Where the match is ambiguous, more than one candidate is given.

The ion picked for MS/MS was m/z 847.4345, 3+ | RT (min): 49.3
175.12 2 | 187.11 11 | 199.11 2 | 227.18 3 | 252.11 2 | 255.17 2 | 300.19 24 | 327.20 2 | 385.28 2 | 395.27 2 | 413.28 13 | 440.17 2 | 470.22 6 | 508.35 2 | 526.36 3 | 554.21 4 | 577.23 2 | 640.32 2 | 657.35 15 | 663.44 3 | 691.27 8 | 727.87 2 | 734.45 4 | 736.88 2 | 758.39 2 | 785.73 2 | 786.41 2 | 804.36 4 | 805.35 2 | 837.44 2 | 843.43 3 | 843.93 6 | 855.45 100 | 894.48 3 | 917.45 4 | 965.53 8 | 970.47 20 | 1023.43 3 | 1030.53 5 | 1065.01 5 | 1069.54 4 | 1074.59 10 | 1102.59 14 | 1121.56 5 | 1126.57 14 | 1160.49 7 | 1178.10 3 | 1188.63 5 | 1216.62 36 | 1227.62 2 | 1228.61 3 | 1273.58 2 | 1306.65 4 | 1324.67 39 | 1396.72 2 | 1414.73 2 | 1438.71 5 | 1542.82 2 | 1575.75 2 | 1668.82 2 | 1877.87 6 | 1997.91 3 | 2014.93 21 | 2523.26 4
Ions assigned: 657.35 (y5+), 758.39 (y6+), 855.45 (y7+), 970.47 (y8+), 1069.54 (y9+), 1126.57 (y10+), 1227.62 (y11+), 1324.67 (y12+), 1438.71 (y13+), 1575.75 (y14+), 1877.87 (y17+), 2014.93 (y18+), 187.11 (b2+), 300.19 (b3+), 413.28 (b4+), 526.36 (b5+), 734.45 (b7+), 894.48 (b8+), 965.53 (b9+), 1102.59 (b10+), 1216.62 (b11+), 1414.73 (b13+), 843.43 (b16++), 640.32 (y5-NH3+), 837.44 (y7-H2O+), 1306.65 (y12-H2O+), 1997.91 (y18-NH3+), 395.27 (b4-H2O+), 508.35 (b5-H2O+), 1396.72 (b13-H2O+), 727.87 (b14-NH3++), 1668.82 (b16-NH3+), 385.28 (a4+), 1074.59 (a10+), 1188.63 (a11+), 199.11 (internal PT), 227.18 (internal IL), 252.11 (internal HN), 440.17 (internal HAC(cam)A), 470.22 (internal PTGVD)
Putative peptide: SVILLHAC(cam)AHNPTGVDPTPAQWR (prob. 99%)
PTMs: carbamidomethylation on C8
Theoretical neutral mass: 2539.2754 Da
Error: +2.5 ppm
Species: Sordaria macrospora

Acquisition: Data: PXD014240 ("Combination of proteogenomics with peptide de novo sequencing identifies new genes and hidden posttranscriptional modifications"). Organism: Sordaria macrospora. Experimental condition: strain: R19027 (wild type); genotype: wild type; genome: PRJNA391581; material: mycelium; time: 7 days; medium: BMM liquid medium; method: trypsin digestion, pH 8. Proteolytic enzyme: trypsin.